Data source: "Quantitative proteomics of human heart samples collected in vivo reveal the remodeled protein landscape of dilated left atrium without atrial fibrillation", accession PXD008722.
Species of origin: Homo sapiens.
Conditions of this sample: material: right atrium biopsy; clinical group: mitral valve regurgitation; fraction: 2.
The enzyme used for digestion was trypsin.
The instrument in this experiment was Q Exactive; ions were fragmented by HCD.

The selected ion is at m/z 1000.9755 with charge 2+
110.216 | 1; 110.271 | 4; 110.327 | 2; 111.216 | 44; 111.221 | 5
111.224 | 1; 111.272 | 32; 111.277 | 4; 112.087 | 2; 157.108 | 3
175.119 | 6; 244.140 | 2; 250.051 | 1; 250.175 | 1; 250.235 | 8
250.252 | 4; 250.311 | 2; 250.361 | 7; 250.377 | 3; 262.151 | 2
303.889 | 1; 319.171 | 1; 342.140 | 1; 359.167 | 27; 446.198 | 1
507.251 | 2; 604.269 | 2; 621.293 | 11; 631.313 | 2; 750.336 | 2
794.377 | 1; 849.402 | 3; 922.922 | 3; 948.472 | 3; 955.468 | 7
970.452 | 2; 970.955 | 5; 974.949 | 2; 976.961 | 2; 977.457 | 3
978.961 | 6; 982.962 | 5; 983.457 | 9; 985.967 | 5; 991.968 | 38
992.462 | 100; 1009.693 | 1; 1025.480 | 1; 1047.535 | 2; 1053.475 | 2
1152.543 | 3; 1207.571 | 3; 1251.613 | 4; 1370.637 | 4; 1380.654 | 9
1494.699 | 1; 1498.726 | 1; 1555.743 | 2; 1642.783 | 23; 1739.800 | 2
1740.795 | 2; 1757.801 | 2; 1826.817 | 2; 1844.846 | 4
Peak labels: [(175.12, "y1 +R"), (262.15, "y2 +S"), (319.17, "y3 +G"), (507.25, "y5 +ST"), (621.29, "y6 +N"), (750.34, "y7 +E"), (849.40, "y8 +V"), (948.47, "y9 +V"), (1047.54, "y10 +V"), (1207.57, "y11 +C(cam)"), (1370.64, "y12 +Y"), (1498.73, "y13 +K"), (1555.74, "y14 +G"), (1642.78, "y15 +S"), (1757.80, "y16 +D"), (1844.85, "y17 +S"), (922.92, "y17++"), (244.14, "b2 +RS"), (359.17, "b3 +D"), (446.20, "b4 +S"), (631.31, "b6 +GK"), (794.38, "b7 +Y"), (1053.48, "b9 +C(cam)V"), (1152.54, "b10 +V"), (1251.61, "b11 +V"), (1380.65, "b12 +E"), (1494.70, "b13 +N"), (1739.80, "b16 +STG"), (1826.82, "b17 +S"), (157.11, "y1-H2O"), (604.27, "y6-NH3"), (1740.80, "y16-NH3"), (342.14, "b3-NH3"), (1025.48, "a9"), (991.97, "p-H2O++"), (992.46, "p-NH3++"), (112.09, "R-NH3 immonium")]
Assignment: RSDSGKYC(cam)VVVENSTGSR, high, 99%
Formula: C80H133N27O31S
Bonds covered: 16 of 17
From protein: Titin (TTN, Q8WZ42)
Protein's organism: Homo sapiens
Precursor neutral mass: 1999.936 Da